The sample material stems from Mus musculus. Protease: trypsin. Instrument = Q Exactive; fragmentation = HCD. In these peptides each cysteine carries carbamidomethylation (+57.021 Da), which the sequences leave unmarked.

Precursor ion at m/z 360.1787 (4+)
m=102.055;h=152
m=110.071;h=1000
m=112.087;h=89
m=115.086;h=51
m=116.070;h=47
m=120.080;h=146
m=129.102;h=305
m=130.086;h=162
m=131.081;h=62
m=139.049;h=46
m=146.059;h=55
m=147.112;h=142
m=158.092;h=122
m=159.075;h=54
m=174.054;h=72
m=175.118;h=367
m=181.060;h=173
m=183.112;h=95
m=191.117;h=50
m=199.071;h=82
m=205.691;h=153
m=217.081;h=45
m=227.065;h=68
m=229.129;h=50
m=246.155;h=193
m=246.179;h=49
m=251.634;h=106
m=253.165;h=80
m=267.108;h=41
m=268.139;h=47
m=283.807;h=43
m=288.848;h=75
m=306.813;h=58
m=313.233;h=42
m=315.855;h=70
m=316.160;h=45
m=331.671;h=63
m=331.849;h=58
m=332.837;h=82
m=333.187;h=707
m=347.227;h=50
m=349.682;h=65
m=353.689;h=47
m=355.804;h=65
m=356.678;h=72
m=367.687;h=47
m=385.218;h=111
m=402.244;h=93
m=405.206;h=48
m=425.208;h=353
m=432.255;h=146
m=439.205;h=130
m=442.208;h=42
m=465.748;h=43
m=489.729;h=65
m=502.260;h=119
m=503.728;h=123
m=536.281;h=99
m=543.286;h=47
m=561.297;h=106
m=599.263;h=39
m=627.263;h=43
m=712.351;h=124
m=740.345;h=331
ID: LRDW(diox)HHEVSAR
Certainty: 0.85
Modified residues: dioxidation on W4 | Elemental formula: C61H92N22O19 | Calculated monoisotopic mass: 1436.6909 Da | Matched intensity: 55% | Cleavages seen: 8 of 10 | Observed mass: 1436.686 Da
Matched peaks: [(102.06, "immonium E"), (110.07, "immonium H"), (112.09, "immonium R-17"), (131.08, "int SA-28"), (158.09, "y1-17"), (159.08, "int SA"), (175.12, "y1"), (229.13, "y2-17"), (246.16, "y2"), (253.17, "b2-17"), (267.11, "int HE"), (316.16, "y3-17"), (333.19, "y3"), (349.68, "y6(2+)"), (385.22, "b3"), (432.26, "y4"), (439.21, "b6(2+)"), (442.21, "y10(3+)"), (503.73, "b7(2+)"), (543.29, "y5-18"), (561.30, "y5"), (627.26, "int RDW(diox)H"), (712.35, "a5"), (740.35, "b5")]